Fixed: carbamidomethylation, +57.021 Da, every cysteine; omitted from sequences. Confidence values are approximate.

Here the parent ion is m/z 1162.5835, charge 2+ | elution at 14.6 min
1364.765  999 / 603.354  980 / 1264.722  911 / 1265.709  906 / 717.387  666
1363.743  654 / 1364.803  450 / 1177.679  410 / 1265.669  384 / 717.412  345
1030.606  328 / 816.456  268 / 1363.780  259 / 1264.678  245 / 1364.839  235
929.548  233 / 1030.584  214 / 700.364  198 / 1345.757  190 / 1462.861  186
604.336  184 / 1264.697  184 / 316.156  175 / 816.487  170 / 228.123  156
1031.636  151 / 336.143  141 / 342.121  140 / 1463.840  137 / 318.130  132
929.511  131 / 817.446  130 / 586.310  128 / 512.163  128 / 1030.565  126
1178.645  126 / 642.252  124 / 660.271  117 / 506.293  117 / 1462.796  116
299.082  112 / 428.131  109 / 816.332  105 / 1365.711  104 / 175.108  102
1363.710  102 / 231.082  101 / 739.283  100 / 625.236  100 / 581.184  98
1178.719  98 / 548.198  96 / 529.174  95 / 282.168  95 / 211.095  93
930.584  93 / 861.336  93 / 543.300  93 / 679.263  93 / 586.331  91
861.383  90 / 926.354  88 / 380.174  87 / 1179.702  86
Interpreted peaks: 318.130: STE internal, 506.293: y4, 586.331: y5-NH3, 603.354: y5, 642.252: b6-H2O, 660.271: b6, 700.364: y6-NH3, 717.412: y6, 816.487: y7, 861.336: b8, 929.548: y8, 1030.606: y9, 1177.679: y10, 1264.697: y11, 1265.709: y11 M+1, 1345.757: y12-H2O, 1363.780: y12, 1364.765: y12 M+1, 1364.803: y12 M+1, 1462.861: y13, 1463.840: y13 M+1
Peptide matches:
#1 LNSTEDNSVVSFTLVNPFALR at M+1 [tentative, 60%]
#2 LNSTEDDSVVSFTLVNPFALR [speculative, 30%]
More than one peptide fits the precursor and some of the fragments.

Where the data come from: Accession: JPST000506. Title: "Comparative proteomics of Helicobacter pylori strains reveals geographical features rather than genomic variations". Conditions of this sample: organism: Helicobacter pylori. The protein sample was treated with trypsin for digestion.